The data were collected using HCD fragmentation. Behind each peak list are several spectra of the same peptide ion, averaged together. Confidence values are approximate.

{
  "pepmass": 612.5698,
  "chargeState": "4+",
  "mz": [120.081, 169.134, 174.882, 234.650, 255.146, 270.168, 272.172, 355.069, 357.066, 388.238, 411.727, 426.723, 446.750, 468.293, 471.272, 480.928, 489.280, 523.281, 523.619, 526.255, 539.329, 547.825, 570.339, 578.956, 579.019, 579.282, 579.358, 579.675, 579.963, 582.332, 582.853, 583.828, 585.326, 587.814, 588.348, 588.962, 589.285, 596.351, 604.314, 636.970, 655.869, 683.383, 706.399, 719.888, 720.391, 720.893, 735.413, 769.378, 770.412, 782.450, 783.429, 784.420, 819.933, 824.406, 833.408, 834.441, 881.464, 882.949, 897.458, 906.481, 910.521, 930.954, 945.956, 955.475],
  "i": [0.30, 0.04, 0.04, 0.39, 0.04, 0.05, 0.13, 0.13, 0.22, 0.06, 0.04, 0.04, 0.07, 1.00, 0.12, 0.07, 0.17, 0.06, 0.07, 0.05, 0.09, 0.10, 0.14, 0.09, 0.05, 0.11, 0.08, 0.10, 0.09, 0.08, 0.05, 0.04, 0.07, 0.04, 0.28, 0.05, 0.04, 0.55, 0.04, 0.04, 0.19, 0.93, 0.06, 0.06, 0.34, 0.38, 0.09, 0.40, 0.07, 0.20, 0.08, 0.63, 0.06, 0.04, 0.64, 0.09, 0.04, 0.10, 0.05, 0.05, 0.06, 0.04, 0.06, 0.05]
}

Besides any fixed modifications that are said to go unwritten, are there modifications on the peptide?
Yes. The peptide carries the following: an iTRAQ 4-plex tag on the N-terminus, an iTRAQ 4-plex tag on K8 and phosphorylation on S9.

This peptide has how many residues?
20 residues in total.

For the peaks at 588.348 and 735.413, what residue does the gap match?
Gap: 147.065 | Match: phenylalanine (F) | Residue mass: 147.068

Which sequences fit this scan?
[iTRAQ4plex]-TAATVFSK[iTRAQ4plex]S[Phospho]FEQVSGAPVPR
Chance of being right: 0.85
Other possibilities: [iTRAQ4plex]-TAATVFS[Phospho]K[iTRAQ4plex]SFEQVSGAPVPR (prob. 0.15)
Too few site-determining ions to place the modification firmly.

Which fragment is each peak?
- 272.172: y2
- 468.293: y4
- 234.650: y4++
- 539.329: y5
- 270.168: y5++
- 596.351: y6
- 683.383: y7
- 782.450: y8
- 489.280: b4
- 588.348: b5
- 735.413: b6
- 547.825: b8++
- 769.378: b11++
- 833.408: b12++
- 882.949: b13++
- 255.146: y2-NH3
- 446.750: y9-H2O++
- 881.464: y15-H3PO4++
- 471.272: b4-H2O
- 570.339: b5-H2O
- 582.332: b9-H3PO4++
- 655.869: b10-H3PO4++
- 720.391: b11-H3PO4++
- 784.420: b12-H3PO4++
- 824.406: b12-H2O++
- 945.956: b15-H2O++
- 120.081: immonium F
- 720.893: b11-H3PO4++ 13C

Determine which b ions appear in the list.
b4, b5, b6, b8, b11, b12 and b13.

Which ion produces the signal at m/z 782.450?
m/z 782.450 is labelled y8, which refers to the last 8 residues (VSGAPVPR), charge 1+.

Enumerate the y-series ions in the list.
y2, y4, y5, y6, y7 and y8.